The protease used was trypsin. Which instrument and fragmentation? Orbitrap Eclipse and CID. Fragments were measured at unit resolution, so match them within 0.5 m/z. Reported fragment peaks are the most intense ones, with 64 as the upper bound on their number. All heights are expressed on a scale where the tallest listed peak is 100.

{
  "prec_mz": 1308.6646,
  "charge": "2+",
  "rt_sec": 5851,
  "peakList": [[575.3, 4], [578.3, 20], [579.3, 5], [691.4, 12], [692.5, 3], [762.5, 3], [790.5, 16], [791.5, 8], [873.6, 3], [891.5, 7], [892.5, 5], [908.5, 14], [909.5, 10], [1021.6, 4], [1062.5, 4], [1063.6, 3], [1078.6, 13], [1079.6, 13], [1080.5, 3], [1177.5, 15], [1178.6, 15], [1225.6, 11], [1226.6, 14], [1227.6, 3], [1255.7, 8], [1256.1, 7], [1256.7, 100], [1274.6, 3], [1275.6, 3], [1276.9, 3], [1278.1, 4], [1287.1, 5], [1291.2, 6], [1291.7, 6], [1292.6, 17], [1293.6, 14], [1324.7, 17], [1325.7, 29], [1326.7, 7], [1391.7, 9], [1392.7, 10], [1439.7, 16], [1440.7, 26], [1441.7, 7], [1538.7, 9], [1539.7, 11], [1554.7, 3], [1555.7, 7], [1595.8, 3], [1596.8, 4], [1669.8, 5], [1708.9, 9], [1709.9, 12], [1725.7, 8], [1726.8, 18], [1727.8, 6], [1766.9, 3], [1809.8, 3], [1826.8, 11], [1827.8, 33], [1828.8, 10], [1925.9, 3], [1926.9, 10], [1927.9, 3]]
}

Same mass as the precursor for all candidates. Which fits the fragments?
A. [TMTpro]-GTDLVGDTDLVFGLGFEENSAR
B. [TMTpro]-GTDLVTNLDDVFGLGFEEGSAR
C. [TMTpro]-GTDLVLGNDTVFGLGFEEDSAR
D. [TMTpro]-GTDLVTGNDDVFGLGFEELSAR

Answer: D
The b and y ions that match come to 12 for A, 8 for B, 9 for C and 22 for D.

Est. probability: 0.99
Peaks accounted for:
575.3  y5
578.3  b3
579.3  b3 13C
691.4  b4
692.5  b4 13C
762.5  a5
790.5  b5
791.5  b5 13C
873.6  b6-18
891.5  b6
892.5  b6 13C
908.5  y8
909.5  y8 13C
1021.6  y9
1062.5  b8
1063.6  b8 13C
1078.6  y10
1177.5  b9
1225.6  y11
1274.6  b10-18
1275.6  b10-17
1292.6  b10
1293.6  b10 13C
1324.7  y12
1391.7  b11
1392.7  b11 13C
1439.7  y13
1538.7  b12
1554.7  y14
1595.8  b13
1708.9  b14
1725.7  y16
1809.8  y17-17
1826.8  y17
1925.9  y18